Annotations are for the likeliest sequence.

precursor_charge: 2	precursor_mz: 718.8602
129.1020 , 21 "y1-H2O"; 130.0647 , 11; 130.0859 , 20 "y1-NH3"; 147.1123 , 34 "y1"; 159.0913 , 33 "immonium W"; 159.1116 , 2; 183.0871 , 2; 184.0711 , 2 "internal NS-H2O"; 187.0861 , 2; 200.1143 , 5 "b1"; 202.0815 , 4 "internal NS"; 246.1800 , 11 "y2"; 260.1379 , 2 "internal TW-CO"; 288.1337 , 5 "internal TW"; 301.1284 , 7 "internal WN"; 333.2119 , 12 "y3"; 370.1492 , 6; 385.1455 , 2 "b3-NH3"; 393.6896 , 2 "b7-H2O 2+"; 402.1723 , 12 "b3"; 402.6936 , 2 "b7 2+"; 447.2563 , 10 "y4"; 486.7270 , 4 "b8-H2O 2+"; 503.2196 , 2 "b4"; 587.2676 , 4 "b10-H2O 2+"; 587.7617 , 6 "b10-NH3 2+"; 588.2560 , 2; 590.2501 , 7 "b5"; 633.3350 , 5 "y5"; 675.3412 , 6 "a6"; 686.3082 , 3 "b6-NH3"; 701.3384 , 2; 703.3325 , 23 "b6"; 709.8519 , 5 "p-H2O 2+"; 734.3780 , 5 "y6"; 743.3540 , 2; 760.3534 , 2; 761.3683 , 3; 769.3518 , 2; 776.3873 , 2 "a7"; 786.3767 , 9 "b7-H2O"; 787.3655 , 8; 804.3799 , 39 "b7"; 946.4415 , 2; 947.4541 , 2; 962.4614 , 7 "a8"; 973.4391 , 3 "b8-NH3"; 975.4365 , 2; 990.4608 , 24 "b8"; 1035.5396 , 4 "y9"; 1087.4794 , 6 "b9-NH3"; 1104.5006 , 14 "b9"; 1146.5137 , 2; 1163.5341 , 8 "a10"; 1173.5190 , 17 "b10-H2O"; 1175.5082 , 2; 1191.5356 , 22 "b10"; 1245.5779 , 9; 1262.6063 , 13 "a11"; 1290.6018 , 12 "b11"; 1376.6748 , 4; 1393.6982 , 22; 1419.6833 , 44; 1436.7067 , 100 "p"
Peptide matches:
1) [Carbamyl]-RSDTSLTWNSVK - 85%
2) something unlisted - 15%
Theoretical neutral mass: 1435.7056 Da
Cleavages seen: 10 of 11
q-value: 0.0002
Precursor neutral mass: 1435.706 Da

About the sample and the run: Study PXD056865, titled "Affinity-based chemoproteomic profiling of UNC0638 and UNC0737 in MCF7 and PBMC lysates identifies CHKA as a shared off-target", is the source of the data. The sample was prepared from Homo sapiens. The sample: strain: peripheral blood mononuclear cells; material: whole cell lysate; extract: affinity pull-down on immobilised UNC0965 (biotinylated UNC0638). The protease here was trypsin. These spectra were measured on Q Exactive. Fragments with a clear isotope pattern were recalculated as singly charged ions.